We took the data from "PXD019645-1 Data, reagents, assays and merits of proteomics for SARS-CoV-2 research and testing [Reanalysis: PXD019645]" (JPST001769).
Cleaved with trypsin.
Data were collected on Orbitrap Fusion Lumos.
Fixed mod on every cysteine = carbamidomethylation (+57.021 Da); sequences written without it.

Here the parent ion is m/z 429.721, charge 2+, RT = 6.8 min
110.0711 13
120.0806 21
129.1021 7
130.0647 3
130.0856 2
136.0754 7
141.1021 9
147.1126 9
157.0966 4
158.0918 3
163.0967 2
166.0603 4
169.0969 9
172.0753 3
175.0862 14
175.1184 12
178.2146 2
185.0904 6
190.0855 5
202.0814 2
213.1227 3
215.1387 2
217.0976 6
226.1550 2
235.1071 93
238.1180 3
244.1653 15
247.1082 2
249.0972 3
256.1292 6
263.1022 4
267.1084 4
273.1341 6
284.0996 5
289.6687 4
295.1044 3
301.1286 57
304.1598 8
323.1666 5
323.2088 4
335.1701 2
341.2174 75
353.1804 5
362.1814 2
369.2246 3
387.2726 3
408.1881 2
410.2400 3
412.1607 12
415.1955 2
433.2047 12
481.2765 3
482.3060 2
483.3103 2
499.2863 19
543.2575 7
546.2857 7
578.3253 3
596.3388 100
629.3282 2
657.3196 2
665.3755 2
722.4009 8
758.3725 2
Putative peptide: DFPASPPK (0.98)
Modified residues: none; Monoisotopic mass: 857.4283 Da; Matched intensity: 62%; Order not fixed by the main ion series: D1-F2, A4-S5
Assigned peaks: 147.11 y_1+; 244.17 y_2+; 341.22 y_3+; 499.29 y_5+; 596.34 y_6+; 263.10 b_2+; 129.10 y_1-H2O+; 130.09 y_1-NH3+; 226.16 y_2-H2O+; 323.21 y_3-H2O+; 410.24 y_4-H2O+; 481.28 y_5-H2O+; 578.33 y_6-H2O+; 289.67 y_6-H2O++; 235.11 a_2+; 141.10 PA-CO internal; 157.10 SP-CO internal; 169.10 PA internal; 185.09 SP internal; 238.12 PAS-H2O internal; 256.13 PAS internal; 353.18 PASP internal; 120.08 imm F